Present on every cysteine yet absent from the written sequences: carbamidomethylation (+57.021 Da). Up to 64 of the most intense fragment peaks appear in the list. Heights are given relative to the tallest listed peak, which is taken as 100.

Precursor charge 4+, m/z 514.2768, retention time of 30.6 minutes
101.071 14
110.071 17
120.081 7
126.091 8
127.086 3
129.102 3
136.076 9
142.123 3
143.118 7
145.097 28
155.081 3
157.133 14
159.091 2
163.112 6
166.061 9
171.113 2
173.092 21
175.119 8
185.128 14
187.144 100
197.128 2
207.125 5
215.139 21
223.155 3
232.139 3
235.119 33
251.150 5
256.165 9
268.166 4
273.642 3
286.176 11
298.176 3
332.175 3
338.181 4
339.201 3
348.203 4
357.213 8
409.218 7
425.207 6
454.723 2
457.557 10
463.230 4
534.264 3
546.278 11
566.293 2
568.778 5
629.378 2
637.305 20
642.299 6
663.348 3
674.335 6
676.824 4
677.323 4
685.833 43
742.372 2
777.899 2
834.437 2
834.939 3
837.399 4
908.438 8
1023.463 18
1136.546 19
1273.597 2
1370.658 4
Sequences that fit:
* TLTALAIPHLDAYQHAYR [near certain]
Modified residues: none
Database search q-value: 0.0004
Source protein: Epoxide hydrolase (SCO6277, Q93S12)
Stretches of unproven order: T1-L2, T3-A4
Ion assignments: 187.144 (a2) | 685.833 (y11++) | 235.119 (int. PH) | 145.097 (int. TA-CO) | 215.139 (b2) | 173.092 (int. TA) | 637.305 (y10++) | 1136.546 (y9) | 1023.463 (y8) | 110.071 (Imm-H) | 185.128 (int. AL) | 101.071 (Imm-Q) | 157.133 (int. AL-CO) | 286.176 (int. LTA) | 546.278 (y4) | 457.557 (y11+++) | 136.076 (Imm-Y) | 256.165 (int. ALA) | 908.438 (y7) | 357.213 (int. TALA) | 175.119 (y1) | 409.218 (y3) | 674.335 (y5) | 425.207 (y10+++) | 207.125 (int. PH-CO) | 251.150 (int. HL) | 568.778 (y9++) | 463.230 (int. PHLD) | 677.323 (y11-NH3++) | 1370.658 (y11) | 338.181 (y2) | 837.399 (y6) | 348.203 (int. IPH) | 676.824 (y11-H2O++) | 268.166 (int. LTA-H2O) | 273.642 (y4++) | 223.155 (int. HL-CO) | 834.939 (y14++ M+1) | 534.264 (int. PHLDA) | 298.176 (b3-H2O) | 155.081 (int. TA-H2O) | 834.437 (y14++) | 1273.597 (y10) | 742.372 (y12++) | 777.899 (y13++) | 454.723 (y7++) | 197.128 (b2-H2O)

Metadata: Sample organism: Streptomyces coelicolor. The sample: strain: M145; material: mycelium cells; medium: TSB with 50 mM glucose; time: log phase, 2 days. Proteolysis: trypsin. The instrument was Q Exactive HF-X, and the fragmentation method was HCD.